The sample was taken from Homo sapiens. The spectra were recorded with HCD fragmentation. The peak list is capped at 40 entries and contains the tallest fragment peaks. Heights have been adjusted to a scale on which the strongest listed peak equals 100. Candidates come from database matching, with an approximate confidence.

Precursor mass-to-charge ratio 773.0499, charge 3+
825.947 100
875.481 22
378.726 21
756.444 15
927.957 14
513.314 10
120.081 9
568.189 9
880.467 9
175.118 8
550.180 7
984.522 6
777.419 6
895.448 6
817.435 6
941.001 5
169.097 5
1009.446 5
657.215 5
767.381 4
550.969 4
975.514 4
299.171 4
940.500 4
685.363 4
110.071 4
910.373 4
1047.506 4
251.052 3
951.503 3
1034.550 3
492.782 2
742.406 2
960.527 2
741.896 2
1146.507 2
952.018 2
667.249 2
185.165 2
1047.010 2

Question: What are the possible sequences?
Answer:
1. (+42.01)-C(+57.02)FSMVPALQQELDSRPQLR - 99%

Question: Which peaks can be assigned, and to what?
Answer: 120.08 imm F; 169.10 internal PA; 175.12 y1; 378.73 y6^2; 492.78 y8^2; 513.31 y4; 550.18 b4-18; 568.19 b4; 667.25 b5; 685.36 y11^2; 741.90 y12^2; 756.44 y6; 767.38 precursor-17^3; 777.42 y13^2; 817.44 y14-17^2; 825.95 y14^2; 875.48 y15^2; 941.00 y16^2; 975.51 y17-18^2; 984.52 y17^2

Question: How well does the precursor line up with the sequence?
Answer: Calculated m/z 773.0524 implies an error of -3.3 ppm.